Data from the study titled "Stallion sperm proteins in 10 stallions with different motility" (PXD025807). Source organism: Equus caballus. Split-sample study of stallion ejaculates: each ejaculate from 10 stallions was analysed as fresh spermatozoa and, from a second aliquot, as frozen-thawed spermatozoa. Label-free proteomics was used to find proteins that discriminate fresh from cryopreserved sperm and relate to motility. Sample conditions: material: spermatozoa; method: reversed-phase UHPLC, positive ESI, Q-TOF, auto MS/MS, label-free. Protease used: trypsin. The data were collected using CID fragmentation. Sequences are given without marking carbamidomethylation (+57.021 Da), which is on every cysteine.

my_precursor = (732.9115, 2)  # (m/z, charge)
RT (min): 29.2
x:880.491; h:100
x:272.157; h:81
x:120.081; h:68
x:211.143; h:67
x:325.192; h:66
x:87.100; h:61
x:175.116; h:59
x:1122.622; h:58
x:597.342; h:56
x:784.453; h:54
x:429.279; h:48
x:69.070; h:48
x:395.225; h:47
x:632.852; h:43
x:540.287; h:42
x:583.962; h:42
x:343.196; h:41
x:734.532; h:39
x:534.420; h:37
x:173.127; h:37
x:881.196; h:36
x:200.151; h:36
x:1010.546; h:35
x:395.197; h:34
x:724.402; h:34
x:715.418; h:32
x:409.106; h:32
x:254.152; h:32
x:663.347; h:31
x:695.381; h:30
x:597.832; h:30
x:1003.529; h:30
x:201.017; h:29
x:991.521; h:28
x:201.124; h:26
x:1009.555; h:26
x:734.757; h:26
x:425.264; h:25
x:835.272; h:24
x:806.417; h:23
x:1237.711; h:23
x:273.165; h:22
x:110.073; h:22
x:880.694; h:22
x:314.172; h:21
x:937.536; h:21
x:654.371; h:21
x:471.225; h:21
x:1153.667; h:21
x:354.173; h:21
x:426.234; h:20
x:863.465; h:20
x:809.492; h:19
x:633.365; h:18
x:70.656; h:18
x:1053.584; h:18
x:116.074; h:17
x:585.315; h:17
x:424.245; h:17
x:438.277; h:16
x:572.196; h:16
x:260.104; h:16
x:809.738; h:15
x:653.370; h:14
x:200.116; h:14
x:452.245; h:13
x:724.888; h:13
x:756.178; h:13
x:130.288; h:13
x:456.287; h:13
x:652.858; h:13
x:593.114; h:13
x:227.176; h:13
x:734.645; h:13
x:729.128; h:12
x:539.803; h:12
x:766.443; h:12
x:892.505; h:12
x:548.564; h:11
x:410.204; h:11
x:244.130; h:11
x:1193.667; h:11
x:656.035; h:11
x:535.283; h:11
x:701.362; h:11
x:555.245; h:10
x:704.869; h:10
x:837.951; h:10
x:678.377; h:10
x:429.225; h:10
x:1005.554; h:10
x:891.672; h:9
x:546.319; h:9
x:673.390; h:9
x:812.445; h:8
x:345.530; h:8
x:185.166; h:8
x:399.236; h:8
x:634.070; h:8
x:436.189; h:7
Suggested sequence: SLAALENIIDHLR
Reliability: 0.99
Theoretical neutral mass: 1463.8096 Da
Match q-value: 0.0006
Source protein: Uncharacterized protein (LOC102148513, A0A3Q2I1Z1)
Species: Equus caballus
Measured neutral mass: 1463.808 Da
Residues whose order the peaks leave open: S1-L2, H11-L12
Matched peaks:
110.073,imm. H
173.127,a2
175.116,y1
201.124,b2
254.152,b3-H2O
272.157,b3
314.172,int ALE
325.192,b4-H2O
343.196,b4
425.264,y3
438.277,b5-H2O
456.287,b5
540.287,y4
585.315,b6
597.342,y10 2+
632.852,y11 2+
653.370,y5
724.402,parent-NH3 2+
766.443,y6
784.453,a8
812.445,b8
863.465,y7-NH3
880.491,y7
991.521,y8-H2O
1009.555,y8
1122.622,y9
1193.667,y10